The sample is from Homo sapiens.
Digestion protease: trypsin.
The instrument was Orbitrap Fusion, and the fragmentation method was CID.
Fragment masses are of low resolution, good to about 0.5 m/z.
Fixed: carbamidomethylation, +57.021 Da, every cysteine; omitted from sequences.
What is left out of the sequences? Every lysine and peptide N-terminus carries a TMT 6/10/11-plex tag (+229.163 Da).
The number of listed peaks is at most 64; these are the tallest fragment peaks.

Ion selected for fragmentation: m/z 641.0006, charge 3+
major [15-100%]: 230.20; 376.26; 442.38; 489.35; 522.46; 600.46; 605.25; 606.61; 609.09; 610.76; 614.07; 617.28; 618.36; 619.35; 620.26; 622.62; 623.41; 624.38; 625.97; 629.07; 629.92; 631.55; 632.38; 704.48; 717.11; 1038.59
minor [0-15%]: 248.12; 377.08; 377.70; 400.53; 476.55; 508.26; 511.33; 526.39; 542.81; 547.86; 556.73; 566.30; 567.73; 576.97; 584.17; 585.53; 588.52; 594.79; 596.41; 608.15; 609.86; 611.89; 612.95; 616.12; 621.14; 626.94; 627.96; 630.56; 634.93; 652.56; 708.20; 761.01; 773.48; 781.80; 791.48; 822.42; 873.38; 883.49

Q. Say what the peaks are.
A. 376.26 -> y1; 704.48 -> y4; 791.48 -> y5; 1038.59 -> y7; 584.17 -> y8²⁺; 377.70 -> b5²⁺; 883.49 -> b6; 442.38 -> b6²⁺; 522.46 -> b7²⁺; 609.09 -> b9²⁺; 556.73 -> b8-H2O²⁺; 489.35 -> y2 or b3; 617.28 -> y3 or b4; 717.11 -> y10²⁺ or b11²⁺; 773.48 -> b12²⁺ or y5-H2O

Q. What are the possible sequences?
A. ATSQHECSSSQLK (confidence 99%)